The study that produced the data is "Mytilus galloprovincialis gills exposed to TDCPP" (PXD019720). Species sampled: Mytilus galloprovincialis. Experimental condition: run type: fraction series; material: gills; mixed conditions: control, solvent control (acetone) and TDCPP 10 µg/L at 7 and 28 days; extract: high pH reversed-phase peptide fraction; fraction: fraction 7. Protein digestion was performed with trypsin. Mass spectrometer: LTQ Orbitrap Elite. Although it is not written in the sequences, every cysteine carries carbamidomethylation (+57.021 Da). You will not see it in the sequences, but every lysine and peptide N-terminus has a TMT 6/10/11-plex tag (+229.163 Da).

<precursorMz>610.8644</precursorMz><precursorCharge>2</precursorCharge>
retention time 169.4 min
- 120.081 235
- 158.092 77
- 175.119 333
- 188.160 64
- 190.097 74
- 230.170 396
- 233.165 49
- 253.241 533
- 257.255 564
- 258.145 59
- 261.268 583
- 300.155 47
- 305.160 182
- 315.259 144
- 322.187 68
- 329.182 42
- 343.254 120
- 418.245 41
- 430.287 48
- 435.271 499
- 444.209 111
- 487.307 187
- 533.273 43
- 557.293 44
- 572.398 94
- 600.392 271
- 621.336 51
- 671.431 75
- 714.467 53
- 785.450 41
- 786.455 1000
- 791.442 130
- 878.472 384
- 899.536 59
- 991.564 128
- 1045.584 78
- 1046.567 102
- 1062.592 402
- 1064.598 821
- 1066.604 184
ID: LSGIADIFR (confidence 99%)
Modifications: only the fixed ones | Monoisotopic mass: 1219.7128 Da | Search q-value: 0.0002 | Precursor neutral mass: 1219.714 Da | Order not shown by the fragments: none
Peak assignments:
120.081 imm. F
158.092 y1-NH3
175.119 y1
230.170 tag ion
258.145 internal SGI
300.155 internal IAD
305.160 y2-NH3
315.259 a1
322.187 y2
329.182 internal SGIA
343.254 b1
418.245 y3-NH3
430.287 b2
435.271 y3
487.307 b3
533.273 y4-NH3
572.398 a4
600.392 b4
621.336 y5
671.431 b5
786.455 b6
791.442 y7
878.472 y8
899.536 b7